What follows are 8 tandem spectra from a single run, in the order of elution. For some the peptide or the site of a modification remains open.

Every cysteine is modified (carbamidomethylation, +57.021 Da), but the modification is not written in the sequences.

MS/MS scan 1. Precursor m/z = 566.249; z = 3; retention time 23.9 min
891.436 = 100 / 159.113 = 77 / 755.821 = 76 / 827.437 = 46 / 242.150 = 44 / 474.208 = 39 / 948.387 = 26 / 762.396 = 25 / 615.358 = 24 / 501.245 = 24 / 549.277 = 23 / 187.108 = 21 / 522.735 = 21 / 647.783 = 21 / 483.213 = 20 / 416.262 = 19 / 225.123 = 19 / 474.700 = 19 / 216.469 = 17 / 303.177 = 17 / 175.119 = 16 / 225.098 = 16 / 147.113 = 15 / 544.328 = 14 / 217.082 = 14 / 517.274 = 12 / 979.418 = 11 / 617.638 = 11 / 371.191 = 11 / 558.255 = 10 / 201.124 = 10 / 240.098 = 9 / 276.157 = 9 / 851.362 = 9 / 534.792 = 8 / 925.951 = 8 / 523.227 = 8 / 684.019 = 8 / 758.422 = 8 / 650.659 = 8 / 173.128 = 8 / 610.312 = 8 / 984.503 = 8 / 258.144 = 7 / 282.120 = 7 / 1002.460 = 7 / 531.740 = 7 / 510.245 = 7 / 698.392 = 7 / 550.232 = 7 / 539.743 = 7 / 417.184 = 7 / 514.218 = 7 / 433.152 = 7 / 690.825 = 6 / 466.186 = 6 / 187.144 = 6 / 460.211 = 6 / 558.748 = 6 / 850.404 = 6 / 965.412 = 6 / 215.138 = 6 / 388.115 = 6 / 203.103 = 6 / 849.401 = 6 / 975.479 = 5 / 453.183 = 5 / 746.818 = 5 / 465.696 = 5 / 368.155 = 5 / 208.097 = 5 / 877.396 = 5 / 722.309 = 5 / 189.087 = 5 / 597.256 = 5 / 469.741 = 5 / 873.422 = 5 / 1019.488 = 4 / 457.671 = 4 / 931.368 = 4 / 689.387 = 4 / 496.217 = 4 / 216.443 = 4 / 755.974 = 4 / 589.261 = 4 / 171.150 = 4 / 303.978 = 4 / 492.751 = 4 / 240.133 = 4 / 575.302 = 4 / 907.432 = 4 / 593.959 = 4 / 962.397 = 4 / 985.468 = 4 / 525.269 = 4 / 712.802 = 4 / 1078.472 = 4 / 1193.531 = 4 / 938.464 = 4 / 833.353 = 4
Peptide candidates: no confident match

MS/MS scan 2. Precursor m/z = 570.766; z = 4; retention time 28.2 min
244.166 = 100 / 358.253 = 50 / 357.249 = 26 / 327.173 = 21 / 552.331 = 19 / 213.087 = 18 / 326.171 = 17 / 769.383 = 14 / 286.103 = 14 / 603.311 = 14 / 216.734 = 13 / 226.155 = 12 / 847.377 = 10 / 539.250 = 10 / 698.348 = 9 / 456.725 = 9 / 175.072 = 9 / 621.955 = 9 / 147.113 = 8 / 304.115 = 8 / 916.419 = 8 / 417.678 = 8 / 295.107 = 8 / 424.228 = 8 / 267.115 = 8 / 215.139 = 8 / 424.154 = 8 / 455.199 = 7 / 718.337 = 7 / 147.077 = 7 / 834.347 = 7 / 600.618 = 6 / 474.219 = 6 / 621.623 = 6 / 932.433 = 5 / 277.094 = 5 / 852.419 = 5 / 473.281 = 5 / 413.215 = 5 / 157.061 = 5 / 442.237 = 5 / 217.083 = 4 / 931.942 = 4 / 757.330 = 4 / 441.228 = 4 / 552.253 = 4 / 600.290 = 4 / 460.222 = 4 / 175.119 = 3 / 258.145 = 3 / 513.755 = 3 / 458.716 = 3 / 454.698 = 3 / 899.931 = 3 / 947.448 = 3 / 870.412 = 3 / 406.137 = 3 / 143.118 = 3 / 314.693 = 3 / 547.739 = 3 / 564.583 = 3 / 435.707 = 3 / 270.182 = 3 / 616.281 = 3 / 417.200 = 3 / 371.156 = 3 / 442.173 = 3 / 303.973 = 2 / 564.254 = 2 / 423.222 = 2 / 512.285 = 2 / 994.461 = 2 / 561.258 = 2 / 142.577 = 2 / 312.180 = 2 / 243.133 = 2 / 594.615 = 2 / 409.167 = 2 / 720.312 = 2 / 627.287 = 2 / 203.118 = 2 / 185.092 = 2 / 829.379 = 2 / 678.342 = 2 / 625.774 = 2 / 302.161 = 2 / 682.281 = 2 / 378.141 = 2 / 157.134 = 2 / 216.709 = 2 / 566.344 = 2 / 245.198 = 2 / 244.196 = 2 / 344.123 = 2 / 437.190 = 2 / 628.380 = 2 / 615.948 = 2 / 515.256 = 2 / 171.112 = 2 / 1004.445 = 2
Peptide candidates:
#1 SSELPENHNQNIM(ox)AGEVHEK at M+1, probability 99%
Identified fragments: a2 at 147.08; y1 at 147.11; b2-H2O at 157.06; b2 at 175.07; y2-H2O at 258.15; b3-H2O at 286.10; b3 at 304.12; y3 at 413.22; b4 at 417.20; y8++ at 458.72; y4 at 512.29; y9++ at 515.26; y16+++ at 621.62; y16+++ M+1 at 621.96; b11++ at 625.77; y6 at 698.35; b7 at 757.33; y7 at 769.38; y8-CH4SO at 852.42; y16-CH4SO++ at 899.93; y8 at 916.42; y16++ at 931.94

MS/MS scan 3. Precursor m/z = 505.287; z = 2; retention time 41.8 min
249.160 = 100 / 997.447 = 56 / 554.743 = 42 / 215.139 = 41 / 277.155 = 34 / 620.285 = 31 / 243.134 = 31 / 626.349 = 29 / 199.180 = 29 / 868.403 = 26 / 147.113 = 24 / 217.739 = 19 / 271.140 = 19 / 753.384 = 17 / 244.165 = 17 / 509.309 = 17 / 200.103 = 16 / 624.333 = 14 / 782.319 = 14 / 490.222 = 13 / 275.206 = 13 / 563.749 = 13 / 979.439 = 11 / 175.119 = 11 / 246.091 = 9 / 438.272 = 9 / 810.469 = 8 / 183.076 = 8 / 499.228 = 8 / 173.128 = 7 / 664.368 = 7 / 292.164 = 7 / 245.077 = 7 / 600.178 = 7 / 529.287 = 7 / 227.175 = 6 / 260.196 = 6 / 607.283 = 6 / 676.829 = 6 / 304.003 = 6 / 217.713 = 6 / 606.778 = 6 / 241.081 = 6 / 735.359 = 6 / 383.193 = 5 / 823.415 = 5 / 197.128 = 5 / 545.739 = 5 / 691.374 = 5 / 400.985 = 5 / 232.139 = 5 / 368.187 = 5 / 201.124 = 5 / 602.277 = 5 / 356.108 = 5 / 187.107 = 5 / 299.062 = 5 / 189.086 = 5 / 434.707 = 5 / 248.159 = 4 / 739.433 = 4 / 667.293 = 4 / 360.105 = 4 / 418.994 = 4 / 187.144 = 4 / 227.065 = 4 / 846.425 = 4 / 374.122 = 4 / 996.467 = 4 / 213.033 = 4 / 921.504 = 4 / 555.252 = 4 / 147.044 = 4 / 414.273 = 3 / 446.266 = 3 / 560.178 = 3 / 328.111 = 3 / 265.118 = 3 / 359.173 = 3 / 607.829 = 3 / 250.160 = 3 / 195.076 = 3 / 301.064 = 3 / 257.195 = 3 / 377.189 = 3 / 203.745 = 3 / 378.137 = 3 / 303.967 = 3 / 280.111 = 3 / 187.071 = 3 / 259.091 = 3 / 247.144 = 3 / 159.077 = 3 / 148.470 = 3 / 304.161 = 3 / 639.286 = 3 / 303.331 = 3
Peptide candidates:
#1 AQALPN(deam)GLPK, probability 70%
Identified fragments: y1 at 147.11; b2-NH3 at 183.08; b2 at 200.10; y2 at 244.17; b3 at 271.14; y4 at 414.27; y6 at 626.35; y7 at 739.43; y8 at 810.47; y9-NH3 at 921.50

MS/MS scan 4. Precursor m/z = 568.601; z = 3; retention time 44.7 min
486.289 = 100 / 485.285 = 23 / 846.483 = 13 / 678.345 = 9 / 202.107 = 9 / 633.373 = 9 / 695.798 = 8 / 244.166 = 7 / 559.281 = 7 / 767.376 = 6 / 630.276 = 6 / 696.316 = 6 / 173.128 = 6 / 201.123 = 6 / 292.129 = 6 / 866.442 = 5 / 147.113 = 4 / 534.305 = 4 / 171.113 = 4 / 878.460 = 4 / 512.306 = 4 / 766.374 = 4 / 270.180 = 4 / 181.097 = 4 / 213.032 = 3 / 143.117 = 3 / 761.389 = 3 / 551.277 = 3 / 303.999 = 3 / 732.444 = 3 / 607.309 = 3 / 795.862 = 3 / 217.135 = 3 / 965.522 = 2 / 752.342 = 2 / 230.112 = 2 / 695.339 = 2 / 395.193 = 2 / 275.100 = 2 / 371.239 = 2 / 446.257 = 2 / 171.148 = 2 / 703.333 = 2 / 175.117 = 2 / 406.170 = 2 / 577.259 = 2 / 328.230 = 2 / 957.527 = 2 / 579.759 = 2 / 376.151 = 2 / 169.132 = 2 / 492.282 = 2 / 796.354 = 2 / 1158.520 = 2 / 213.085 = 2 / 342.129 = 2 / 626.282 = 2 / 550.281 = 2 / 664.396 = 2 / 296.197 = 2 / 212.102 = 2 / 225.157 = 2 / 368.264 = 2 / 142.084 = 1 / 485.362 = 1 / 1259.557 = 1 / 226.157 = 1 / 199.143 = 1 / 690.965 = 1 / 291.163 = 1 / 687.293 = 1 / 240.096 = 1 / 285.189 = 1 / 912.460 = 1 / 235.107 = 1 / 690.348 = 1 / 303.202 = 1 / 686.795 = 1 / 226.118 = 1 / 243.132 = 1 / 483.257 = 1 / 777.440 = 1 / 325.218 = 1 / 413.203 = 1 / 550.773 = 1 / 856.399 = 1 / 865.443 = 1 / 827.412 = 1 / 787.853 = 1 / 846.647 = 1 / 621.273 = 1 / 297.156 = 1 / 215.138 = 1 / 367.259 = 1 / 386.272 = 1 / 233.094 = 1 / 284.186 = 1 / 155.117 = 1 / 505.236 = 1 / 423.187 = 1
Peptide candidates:
#1 LSIMTSEN(deam)HLNNSDK, probability 85%
Identified fragments: y1 at 147.11; a2 at 173.13; b2 at 201.12; b3-H2O at 296.20; y5 at 577.26; y10++ at 579.76; y11-H2O++ at 621.27; y11++ at 630.28; y12-H2O++ at 686.80; y12-NH3++ at 687.29; y6 at 690.35; y12++ at 695.80; y13++ at 752.34; y14++ at 795.86; y7 at 827.41; y10 at 1158.52; y11 at 1259.56

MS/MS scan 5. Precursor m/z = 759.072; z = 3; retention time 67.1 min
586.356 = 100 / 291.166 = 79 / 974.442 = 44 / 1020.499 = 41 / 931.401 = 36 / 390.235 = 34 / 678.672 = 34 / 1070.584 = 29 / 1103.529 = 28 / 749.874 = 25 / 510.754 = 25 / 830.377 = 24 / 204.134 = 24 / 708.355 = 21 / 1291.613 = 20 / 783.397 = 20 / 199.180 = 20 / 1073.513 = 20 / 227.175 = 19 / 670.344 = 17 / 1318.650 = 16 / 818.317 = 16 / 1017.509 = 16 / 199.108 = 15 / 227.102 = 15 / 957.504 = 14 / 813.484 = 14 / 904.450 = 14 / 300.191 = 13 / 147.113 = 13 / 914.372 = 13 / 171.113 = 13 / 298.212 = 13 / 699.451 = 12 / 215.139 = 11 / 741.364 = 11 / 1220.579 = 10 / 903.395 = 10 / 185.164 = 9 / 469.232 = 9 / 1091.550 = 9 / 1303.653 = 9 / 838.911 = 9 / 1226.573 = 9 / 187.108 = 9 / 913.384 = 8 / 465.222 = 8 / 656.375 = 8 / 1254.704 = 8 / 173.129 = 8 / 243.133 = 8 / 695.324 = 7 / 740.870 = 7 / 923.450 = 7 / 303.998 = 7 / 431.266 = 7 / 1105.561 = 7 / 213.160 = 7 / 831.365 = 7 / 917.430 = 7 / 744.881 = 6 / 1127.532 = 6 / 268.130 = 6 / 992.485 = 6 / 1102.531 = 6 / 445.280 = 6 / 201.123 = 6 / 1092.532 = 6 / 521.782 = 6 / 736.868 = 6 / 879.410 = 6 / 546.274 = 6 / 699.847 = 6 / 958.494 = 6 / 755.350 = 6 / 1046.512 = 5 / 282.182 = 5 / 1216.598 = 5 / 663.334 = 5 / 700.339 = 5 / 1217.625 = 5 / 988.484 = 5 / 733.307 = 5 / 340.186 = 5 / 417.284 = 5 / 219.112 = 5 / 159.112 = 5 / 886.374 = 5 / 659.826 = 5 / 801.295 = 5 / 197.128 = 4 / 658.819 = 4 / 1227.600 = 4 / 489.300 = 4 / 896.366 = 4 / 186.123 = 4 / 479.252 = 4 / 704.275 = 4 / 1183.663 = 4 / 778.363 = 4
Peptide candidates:
#1 IISREVSDGIIAPGYENEALK at M+1, probability 90%
Identified fragments: y1 at 147.11; a2 at 199.18; b2 at 227.18; b9++ at 479.25; y9++ at 510.75; y10++ at 546.27; y14-NH3++ at 736.87; y8 at 923.45; b9 at 957.50; y9 at 1020.50; b10 at 1070.58; y10-H2O at 1073.51; y10 at 1091.55; b11 at 1183.66; b12 at 1254.70

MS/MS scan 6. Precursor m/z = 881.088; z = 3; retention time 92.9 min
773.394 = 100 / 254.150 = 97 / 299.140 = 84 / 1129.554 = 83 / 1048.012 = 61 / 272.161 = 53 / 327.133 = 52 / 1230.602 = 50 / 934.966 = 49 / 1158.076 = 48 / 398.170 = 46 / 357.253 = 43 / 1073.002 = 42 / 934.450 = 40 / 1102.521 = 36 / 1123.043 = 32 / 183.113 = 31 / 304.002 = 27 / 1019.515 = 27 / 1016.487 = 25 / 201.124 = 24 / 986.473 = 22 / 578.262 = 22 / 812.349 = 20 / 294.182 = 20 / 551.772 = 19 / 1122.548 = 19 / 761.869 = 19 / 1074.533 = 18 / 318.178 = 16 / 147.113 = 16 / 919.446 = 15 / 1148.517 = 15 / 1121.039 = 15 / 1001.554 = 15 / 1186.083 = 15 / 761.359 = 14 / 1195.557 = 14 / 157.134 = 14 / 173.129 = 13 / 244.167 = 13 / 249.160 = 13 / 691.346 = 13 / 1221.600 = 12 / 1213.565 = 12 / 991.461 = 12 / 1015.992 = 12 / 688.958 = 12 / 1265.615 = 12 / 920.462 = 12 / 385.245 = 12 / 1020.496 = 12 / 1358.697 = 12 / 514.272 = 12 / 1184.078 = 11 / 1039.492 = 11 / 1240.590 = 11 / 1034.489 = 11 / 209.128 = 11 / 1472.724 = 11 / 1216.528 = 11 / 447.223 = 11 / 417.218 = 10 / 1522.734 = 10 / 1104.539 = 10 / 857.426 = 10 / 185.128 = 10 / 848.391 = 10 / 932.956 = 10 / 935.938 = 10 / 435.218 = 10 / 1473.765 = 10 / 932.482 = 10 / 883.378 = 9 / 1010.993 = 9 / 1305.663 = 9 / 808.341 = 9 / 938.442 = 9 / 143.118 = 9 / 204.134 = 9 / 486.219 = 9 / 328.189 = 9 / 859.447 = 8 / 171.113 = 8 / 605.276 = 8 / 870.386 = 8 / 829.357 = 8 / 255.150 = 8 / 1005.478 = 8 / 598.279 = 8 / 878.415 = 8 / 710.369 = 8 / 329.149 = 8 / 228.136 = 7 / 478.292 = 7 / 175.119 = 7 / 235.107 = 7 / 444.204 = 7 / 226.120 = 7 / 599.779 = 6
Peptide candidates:
#1 YYAVNYPLRDGIDDESYEAIFK, probability 99%
Identified fragments: y1 at 147.11; y3++ at 204.13; y2 at 294.18; a2 at 299.14; b2 at 327.13; b3 at 398.17; b13-H2O++ at 761.87; y7 at 857.43; y16++ at 934.45; y8 at 986.47; y17++ at 1015.99; y17++ M+1 at 1016.49; y18++ at 1073.00; y19++ at 1122.55; y19++ M+1 at 1123.04; y20++ at 1158.08; y10 at 1216.53; y21-H2O++ at 1230.60; b13-H2O at 1522.73

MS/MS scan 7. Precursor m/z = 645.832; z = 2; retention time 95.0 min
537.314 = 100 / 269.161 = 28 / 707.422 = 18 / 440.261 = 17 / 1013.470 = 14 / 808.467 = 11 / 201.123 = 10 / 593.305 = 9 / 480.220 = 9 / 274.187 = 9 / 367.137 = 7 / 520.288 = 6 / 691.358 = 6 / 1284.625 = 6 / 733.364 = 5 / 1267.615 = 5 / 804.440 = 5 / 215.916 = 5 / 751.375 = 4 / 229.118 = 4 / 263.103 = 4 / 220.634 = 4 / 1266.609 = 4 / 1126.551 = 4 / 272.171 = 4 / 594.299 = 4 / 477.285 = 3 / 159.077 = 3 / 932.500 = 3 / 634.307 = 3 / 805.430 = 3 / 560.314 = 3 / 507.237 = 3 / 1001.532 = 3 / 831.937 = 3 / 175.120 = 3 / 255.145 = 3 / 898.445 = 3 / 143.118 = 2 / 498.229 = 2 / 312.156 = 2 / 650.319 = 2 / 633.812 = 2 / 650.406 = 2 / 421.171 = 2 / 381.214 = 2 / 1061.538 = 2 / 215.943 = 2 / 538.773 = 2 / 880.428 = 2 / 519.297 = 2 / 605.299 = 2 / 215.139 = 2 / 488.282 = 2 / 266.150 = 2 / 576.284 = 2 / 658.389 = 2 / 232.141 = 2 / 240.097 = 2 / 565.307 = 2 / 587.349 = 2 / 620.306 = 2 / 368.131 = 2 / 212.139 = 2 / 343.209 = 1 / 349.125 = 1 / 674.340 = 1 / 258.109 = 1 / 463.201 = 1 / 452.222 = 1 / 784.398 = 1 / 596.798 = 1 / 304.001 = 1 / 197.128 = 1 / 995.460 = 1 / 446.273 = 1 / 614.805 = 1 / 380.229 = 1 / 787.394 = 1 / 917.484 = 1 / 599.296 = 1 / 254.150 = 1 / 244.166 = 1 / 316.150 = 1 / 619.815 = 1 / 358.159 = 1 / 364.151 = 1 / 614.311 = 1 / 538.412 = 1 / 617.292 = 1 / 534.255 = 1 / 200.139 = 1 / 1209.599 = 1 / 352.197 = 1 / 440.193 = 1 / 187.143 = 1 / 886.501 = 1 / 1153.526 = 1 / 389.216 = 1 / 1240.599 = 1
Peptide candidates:
#1 DLEQLMNTLGR at M+1, probability 90%
Identified fragments: y1 at 175.12; a2 at 201.12; b2 at 229.12; y2 at 232.14; b3 at 358.16; y4 at 446.27; y5 at 560.31; b5 at 599.30; y6-NH3 at 674.34; y6 at 691.36; y7 at 804.44; y8 at 932.50; y9 at 1061.54

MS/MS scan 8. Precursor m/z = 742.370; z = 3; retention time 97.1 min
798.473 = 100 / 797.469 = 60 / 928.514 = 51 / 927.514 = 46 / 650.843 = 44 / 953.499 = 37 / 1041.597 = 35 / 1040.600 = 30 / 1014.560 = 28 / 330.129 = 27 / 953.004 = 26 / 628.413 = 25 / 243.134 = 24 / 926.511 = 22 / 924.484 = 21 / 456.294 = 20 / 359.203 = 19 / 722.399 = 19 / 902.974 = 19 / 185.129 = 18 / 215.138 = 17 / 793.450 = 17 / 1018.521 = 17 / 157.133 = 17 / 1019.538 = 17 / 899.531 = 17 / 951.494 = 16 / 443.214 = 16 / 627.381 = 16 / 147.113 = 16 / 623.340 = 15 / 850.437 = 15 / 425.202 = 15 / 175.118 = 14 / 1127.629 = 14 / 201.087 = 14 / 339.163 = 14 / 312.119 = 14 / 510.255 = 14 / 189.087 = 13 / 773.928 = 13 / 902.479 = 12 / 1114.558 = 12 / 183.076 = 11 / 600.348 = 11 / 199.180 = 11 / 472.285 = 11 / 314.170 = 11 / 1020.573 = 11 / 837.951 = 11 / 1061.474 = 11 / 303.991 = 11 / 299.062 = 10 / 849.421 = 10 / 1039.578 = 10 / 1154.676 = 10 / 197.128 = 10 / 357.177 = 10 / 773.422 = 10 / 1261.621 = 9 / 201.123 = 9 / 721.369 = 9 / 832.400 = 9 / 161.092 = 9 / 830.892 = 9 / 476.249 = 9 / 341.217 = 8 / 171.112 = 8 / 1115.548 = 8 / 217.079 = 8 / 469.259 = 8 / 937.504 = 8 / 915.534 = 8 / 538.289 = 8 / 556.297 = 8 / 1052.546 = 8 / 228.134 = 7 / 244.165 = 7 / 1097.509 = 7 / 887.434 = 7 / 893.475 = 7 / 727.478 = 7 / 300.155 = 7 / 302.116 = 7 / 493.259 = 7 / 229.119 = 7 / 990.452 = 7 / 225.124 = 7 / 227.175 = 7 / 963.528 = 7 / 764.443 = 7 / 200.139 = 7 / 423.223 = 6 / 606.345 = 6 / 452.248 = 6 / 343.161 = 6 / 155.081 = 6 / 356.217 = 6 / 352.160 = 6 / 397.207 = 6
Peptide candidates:
#1 TSMTEEYRVPDGMVGLIIGR at M+1, probability 40%
Identified fragments: a2 at 161.09; y1 at 175.12; b2 at 189.09; b3-H2O at 302.12; y6 at 628.41; y7 at 727.48; y14++ at 773.42; y14++ M+1 at 773.93; y15++ at 837.95; y16-H2O++ at 893.48; y16++ at 902.48; y16++ M+1 at 902.97; y9 at 915.53; y17++ at 953.00; y17++ M+1 at 953.50; y18++ at 1018.52; b9 at 1097.51; y11 at 1127.63

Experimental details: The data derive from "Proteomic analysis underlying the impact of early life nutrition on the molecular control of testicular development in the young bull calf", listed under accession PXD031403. Derived from Bos taurus. Digest: trypsin. Spectra were acquired by HCD fragmentation; the instrument was Q Exactive.